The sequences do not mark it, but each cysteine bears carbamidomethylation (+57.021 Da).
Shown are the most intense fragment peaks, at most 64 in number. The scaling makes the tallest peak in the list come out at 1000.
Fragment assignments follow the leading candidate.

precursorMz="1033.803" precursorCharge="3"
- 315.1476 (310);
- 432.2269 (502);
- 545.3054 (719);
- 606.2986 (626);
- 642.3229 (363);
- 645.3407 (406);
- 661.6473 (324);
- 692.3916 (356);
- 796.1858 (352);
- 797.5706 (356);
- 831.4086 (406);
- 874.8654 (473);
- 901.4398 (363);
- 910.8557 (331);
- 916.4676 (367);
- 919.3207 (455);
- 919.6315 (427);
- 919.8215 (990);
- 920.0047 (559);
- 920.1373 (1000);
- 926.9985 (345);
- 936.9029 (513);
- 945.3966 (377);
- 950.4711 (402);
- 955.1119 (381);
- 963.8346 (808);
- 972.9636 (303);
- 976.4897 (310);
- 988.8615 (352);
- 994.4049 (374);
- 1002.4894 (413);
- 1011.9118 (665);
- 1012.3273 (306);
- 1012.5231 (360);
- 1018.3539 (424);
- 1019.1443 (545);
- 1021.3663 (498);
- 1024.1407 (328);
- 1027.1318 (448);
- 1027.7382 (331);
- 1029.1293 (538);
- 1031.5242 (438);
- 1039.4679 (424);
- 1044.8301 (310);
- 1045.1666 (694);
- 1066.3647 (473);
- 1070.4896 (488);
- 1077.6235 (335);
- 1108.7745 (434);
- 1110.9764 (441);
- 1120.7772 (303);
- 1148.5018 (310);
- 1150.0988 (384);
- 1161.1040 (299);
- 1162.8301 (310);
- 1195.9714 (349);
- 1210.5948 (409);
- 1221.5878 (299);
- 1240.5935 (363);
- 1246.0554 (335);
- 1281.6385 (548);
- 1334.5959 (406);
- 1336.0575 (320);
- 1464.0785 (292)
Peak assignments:
- 432.2269: y3
- 545.3054: y4
- 945.3966: b17(2+)
- 1210.5948: y9
- 1281.6385: y10
- 1334.5959: b23(2+)
Peptide call: FTLDCTHPVEDGIM[Oxidation]DAANFEQFLQER - less likely, 25%; alternatively other - more likely than not, 75%

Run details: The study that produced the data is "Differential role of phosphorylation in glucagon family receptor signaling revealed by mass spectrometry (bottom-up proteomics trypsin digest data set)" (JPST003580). The sample was prepared from Homo sapiens. Protease: trypsin.